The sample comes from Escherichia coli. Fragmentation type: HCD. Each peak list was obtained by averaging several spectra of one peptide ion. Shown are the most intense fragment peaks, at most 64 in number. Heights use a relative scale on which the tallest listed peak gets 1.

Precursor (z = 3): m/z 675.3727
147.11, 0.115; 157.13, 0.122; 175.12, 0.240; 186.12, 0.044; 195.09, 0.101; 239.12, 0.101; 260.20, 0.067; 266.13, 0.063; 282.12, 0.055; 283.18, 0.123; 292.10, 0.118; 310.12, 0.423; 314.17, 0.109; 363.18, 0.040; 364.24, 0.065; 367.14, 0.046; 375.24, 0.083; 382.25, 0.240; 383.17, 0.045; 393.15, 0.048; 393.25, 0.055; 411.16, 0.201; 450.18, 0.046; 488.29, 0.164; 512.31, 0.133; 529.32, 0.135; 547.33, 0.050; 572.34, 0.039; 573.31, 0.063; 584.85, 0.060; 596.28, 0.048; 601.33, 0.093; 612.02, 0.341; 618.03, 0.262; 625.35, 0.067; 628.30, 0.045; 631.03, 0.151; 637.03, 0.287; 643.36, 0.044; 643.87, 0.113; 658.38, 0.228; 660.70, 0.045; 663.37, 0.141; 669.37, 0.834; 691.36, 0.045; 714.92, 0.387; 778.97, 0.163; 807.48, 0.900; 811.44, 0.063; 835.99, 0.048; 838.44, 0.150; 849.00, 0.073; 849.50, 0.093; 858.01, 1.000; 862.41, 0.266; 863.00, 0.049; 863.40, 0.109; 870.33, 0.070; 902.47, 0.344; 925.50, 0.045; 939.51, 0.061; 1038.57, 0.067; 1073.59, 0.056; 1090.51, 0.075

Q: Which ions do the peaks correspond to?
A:
* 175.12 = y(1)
* 375.24 = y(3)
* 601.33 = y(5)
* 584.85 = y(10) 2+
* 658.38 = y(11) 2+
* 714.92 = y(12) 2+
* 778.97 = y(13) 2+
* 807.48 = y(14) 2+
* 858.01 = y(15) 2+
* 572.34 = y(15) 3+
* 618.03 = y(16) 3+
* 637.03 = y(17) 3+
* 310.12 = b(3)
* 411.16 = b(4)
* 596.28 = b(6)
* 925.50 = b(17) 2+
* 811.44 = y(7)-NH3
* 939.51 = y(8)-NH3
* 1038.57 = y(9)-NH3
* 849.00 = y(15)-H2O 2+
* 849.50 = y(15)-NH3 2+
* 292.10 = b(3)-H2O
* 393.15 = b(4)-H2O
* 450.18 = b(5)-H2O
* 691.36 = b(7)-H2O
* 282.12 = a(3)
* 383.17 = a(4)
* 669.37 = p-H2O 3+
* 186.12 = GK internal
* 195.09 = GH internal
* 239.12 = HT internal
* 488.29 = FIVQ internal

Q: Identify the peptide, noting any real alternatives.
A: DGHTGKLFIVQARPETVR
P(correct): 99%